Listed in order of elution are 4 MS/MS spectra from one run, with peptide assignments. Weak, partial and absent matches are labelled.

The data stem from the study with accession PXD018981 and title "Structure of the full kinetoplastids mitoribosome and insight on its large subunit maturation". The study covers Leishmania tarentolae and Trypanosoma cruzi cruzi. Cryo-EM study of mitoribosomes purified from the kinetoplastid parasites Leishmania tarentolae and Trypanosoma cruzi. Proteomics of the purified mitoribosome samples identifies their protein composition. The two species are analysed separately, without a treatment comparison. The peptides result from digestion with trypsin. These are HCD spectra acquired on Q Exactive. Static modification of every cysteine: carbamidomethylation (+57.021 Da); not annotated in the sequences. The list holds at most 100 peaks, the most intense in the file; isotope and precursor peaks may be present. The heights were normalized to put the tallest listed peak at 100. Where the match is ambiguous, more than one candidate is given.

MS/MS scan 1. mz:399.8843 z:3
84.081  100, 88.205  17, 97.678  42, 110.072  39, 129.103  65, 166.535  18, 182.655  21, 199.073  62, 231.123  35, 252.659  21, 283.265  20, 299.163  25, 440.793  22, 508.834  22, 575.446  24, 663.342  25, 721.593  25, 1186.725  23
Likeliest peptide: KHPATWDKSK
Chance of being right: 0.60
Alternatives: anything else, probability 0.40
Peak identities:
| m/z | ion |
|---|---|
| 84.08 | Imm-K-NH3 |
| 129.10 | y1-H2O |
| 110.07 | Imm-H |
| 663.34 | y5 |

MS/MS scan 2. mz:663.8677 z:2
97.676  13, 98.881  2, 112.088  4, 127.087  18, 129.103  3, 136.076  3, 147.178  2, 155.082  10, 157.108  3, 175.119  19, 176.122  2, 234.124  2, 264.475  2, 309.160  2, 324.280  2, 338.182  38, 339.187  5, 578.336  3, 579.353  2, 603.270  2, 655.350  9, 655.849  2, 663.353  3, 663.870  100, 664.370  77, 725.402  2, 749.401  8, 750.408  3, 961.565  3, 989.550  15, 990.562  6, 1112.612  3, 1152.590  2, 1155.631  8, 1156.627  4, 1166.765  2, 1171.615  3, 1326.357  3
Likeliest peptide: GPPGLRPGKEYR
Chance of being right: 0.90
Alternatives: none in contention
Share of listed intensity explained: 88%
Peak identities:
| m/z | ion |
|---|---|
| 663.87 | prec²⁺ |
| 664.37 | prec²⁺ isotope |
| 338.18 | y2 |
| 175.12 | y1 |
| 127.09 | a2 |
| 989.55 | b10 |
| 155.08 | b2 |
| 655.35 | prec-NH3²⁺ |
| 749.40 | y6 |
| 1155.63 | y10-NH3 |
| 990.56 | b10 isotope |
| 339.19 | y2 isotope |
| 1156.63 | y10-NH3 isotope |
| 112.09 | Imm-R-NH3 |
| 750.41 | y6 isotope |
| 578.34 | b6 |
| 157.11 | y1-H2O |
| 961.57 | a10 |
| 136.08 | Imm-Y |
| 655.85 | prec-NH3²⁺ isotope |
| 234.12 | b3-H2O |
| 176.12 | y1 isotope |
| 309.16 | b4 |

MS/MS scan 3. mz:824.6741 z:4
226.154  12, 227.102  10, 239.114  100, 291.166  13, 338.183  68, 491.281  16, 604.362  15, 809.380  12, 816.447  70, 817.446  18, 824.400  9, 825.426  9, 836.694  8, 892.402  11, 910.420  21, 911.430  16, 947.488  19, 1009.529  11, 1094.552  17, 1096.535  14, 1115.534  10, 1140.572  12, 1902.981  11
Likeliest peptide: THVLEDNTVSMIPKHELEKFMPDISLGSK
Chance of being right: 0.90
Alternatives: none in contention
Share of listed intensity explained: 84%
Peak identities:
| m/z | ion |
|---|---|
| 239.11 | b2 |
| 816.45 | y8 |
| 338.18 | b3 |
| 910.42 | b8 |
| 947.49 | y9 |
| 817.45 | y8 isotope |
| 1094.55 | y10 |
| 911.43 | b8 isotope |
| 491.28 | y5 |
| 604.36 | y6 |
| 1096.54 | b10 |
| 291.17 | y3 |
| 809.38 | b7 |
| 226.15 | internal-PK |
| 892.40 | b8-H2O |

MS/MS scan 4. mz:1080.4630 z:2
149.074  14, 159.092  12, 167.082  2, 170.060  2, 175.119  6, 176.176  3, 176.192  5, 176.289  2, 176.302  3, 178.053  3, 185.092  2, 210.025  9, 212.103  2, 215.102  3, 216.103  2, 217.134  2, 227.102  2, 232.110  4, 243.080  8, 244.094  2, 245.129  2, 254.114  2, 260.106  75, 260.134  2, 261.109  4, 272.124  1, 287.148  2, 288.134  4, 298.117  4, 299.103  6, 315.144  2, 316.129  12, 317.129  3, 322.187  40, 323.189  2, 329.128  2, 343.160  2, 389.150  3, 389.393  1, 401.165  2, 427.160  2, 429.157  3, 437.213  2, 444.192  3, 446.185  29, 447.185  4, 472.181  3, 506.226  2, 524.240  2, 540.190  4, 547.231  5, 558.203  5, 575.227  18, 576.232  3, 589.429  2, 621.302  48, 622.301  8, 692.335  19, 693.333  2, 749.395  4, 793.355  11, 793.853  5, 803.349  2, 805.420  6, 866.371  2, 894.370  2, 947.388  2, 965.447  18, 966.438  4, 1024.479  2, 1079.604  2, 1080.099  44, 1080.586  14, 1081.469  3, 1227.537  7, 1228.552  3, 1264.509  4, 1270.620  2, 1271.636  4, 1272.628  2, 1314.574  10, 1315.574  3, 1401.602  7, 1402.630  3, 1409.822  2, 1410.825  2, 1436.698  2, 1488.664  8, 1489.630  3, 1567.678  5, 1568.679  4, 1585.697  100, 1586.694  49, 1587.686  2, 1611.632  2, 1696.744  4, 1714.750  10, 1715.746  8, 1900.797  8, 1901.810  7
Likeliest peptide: MQWEPSSSFDCLAPSDFR
Chance of being right: 0.99
Alternatives: none in contention
Share of listed intensity explained: 76%
Peak identities:
| m/z | ion |
|---|---|
| 1585.70 | y14 |
| 260.11 | b2 |
| 1586.69 | y14 isotope |
| 621.30 | y5 |
| 322.19 | y2 |
| 446.19 | b3 |
| 692.34 | y6 |
| 965.45 | y8 |
| 575.23 | b4 |
| 159.09 | Imm-W |
| 316.13 | internal-WE |
| 793.36 | y14²⁺ |
| 1314.57 | y11 |
| 1714.75 | y15 |
| 243.08 | b2-NH3 |
| 622.30 | y5 isotope |
| 1900.80 | y16 |
| 1715.75 | y15 isotope |
| 1488.66 | y13 |
| 1401.60 | y12 |
| 1227.54 | y10 |
| 1901.81 | y16 isotope |
| 175.12 | y1 |
| 805.42 | y7 |
| 547.23 | a4 |
| 793.85 | y14²⁺ isotope |
| 1567.68 | y14-H2O |
| 558.20 | b4-NH3 |
| 288.13 | internal-WE-CO |
| 447.19 | internal-PSDF |
| 261.11 | b2 isotope |
| 298.12 | internal-WE-H2O |
| 232.11 | a2 |
| 1568.68 | y14-H2O isotope |
| 1696.74 | y15-H2O |
| 1315.57 | y11 isotope |
| 429.16 | b3-NH3 |
| 317.13 | internal-WE isotope |
| 576.23 | b4 isotope |
| 389.15 | internal-DCL |
| 254.11 | internal-PSS-H2O |
| 437.21 | y3 |
| 323.19 | y2 isotope |
| 693.33 | y6 isotope |
| 227.10 | internal-EP |
| 1587.69 | y14 2nd isotope |
| 287.15 | internal-QW-CO |
| 524.24 | y4 |
| 185.09 | internal-PS |
| 401.17 | internal-EPSS |
| 315.14 | internal-QW |
| 506.23 | y4-H2O |
| 167.08 | internal-PS-H2O |
| 272.12 | internal-PSS |